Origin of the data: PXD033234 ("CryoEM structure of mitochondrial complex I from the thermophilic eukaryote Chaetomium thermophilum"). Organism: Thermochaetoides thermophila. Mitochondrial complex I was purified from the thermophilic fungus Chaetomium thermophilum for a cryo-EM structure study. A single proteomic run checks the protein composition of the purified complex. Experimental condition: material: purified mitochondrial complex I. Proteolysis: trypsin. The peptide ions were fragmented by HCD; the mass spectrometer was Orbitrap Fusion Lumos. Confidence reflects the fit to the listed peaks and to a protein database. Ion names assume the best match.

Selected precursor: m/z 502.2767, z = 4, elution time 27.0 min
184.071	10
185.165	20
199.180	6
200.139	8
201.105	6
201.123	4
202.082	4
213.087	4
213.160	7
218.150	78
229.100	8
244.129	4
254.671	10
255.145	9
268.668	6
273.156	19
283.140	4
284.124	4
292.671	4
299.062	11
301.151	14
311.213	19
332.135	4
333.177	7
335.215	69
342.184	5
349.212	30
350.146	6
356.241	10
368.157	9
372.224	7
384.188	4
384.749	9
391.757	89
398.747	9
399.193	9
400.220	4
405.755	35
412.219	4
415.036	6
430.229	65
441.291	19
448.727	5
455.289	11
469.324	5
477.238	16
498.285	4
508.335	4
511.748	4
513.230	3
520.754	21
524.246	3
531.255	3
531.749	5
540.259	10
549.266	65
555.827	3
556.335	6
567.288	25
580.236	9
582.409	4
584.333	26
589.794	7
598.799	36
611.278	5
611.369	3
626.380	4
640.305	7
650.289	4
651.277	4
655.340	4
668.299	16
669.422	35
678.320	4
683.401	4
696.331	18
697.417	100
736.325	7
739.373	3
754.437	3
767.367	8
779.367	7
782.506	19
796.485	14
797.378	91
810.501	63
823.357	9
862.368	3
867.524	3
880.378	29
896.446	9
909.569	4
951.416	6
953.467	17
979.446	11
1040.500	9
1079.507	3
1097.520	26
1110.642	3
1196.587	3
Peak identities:
218.150,y2
333.177,y3
430.229,y4
567.288,y5
696.331,y6
797.378,y7
399.193,y7^2
896.446,y8
448.727,y8^2
953.467,y9
477.238,y9^2
1040.500,y10
520.754,y10^2
1097.520,y11
549.266,y11^2
1196.587,y12
598.799,y12^2
655.340,y13^2
200.139,b2
356.241,b3
584.333,b5
292.671,b5^2
697.417,b6
349.212,b6^2
810.501,b7
405.755,b7^2
909.569,b8
455.289,b8^2
1110.642,b11
555.827,b11^2
201.123,y2-NH3
412.219,y4-H2O
678.320,y6-H2O
779.367,y7-H2O
511.748,y10-H2O^2
1079.507,y11-H2O
540.259,y11-H2O^2
589.794,y12-H2O^2
556.335,a5
669.422,a6
782.506,a7
184.071,internal GSG-H2O
185.165,internal IV-CO
201.105,internal PM-CO
202.082,internal GSG
213.087,internal PD
213.160,internal IV
229.100,internal PM
244.129,internal VGS
284.124,internal PDA
301.151,internal VGSG
342.184,internal PMI
350.146,internal HPD
368.157,internal TEH
498.285,internal RPMI
Candidate: AKRPMIIVGSGVTEHPDAK
Posterior probability: 0.99
Runners-up: n/a
Modified residues: none; Calculated mass: 2005.0779 Da; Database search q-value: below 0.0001; Observed mass: 2005.078 Da